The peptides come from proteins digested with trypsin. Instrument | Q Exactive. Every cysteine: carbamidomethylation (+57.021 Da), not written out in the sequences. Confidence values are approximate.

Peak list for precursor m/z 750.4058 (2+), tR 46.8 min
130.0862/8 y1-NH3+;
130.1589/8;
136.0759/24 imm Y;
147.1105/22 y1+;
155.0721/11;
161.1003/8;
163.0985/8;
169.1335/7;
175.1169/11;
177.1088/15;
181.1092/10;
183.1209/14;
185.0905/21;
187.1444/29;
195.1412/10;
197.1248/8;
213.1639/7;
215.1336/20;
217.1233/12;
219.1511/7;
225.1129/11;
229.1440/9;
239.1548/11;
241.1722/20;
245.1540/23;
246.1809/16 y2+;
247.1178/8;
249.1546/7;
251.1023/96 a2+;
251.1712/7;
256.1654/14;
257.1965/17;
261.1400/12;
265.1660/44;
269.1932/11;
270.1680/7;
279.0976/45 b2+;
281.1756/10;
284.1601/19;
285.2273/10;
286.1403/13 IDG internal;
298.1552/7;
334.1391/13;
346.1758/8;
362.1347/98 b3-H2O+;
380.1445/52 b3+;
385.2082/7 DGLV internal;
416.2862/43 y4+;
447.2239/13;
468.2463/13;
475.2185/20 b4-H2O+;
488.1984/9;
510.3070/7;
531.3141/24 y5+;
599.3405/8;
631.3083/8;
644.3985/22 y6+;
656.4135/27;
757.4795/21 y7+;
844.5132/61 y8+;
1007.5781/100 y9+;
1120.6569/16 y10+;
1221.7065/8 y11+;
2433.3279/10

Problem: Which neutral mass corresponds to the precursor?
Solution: From (m/z − 1.00728) × 2 we get 1498.797 Da.

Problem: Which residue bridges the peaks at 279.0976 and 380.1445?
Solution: The gap comes to 101.0469. The residue that fits is threonine (T), residue mass 101.0477.

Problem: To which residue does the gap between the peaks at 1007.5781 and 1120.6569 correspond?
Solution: That is a gap of 113.0788, so it matches leucine or isoleucine (L/I) (residue mass 113.0841).

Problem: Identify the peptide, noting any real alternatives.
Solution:
1. DYTIYSLIDGLVK, almost certain

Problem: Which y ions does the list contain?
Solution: y1, y2, y4, y5, y6, y7, y8, y9, y10 and y11.

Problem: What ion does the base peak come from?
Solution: The annotation at m/z 1007.5781 is y9+, which stands for the last 9 residues (YSLIDGLVK), charge 1+.

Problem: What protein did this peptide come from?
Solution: Large ribosomal subunit protein bL27c (LOC112295195, A9RNJ1, Physcomitrium patens), residues 101 to 113 (shared; other genes: 1).

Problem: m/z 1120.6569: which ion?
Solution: The peak at m/z 1120.6569 is the ion y10+, which here means the last 10 residues (IYSLIDGLVK), charge 1+.